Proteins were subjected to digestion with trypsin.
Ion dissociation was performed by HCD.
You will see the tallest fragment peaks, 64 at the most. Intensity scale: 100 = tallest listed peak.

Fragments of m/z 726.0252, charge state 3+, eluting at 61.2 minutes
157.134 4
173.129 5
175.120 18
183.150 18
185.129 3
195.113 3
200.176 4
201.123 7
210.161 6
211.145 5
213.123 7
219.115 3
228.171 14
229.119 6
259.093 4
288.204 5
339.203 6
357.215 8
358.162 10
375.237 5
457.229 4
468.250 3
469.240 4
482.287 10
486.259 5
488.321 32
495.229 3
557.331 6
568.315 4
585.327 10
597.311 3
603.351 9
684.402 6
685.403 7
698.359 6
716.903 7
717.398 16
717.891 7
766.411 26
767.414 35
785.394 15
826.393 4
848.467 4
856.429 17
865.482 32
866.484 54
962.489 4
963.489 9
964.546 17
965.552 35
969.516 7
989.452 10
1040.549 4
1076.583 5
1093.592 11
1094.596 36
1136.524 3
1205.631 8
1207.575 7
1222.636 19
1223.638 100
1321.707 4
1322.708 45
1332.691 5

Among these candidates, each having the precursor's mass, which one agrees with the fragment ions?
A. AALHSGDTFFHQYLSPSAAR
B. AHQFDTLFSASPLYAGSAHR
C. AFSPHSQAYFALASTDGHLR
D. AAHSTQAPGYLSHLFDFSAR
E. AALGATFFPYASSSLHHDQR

C fits best. Matched b and y ions: 1 for A, 2 for B, 15 for C, 1 for D and 1 for E.

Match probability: 0.99
Peak labels:
- y1, 175.120
- y2, 288.204
- y4, 482.287
- y5, 597.311
- y6, 698.359
- y7, 785.394
- y8, 856.429
- y9, 969.516
- y10, 1040.549
- b2, 219.115
- b8, 826.393
- b9, 989.452
- b9++, 495.229
- b10, 1136.524
- b11, 1207.575
- y12-H2O, 1332.691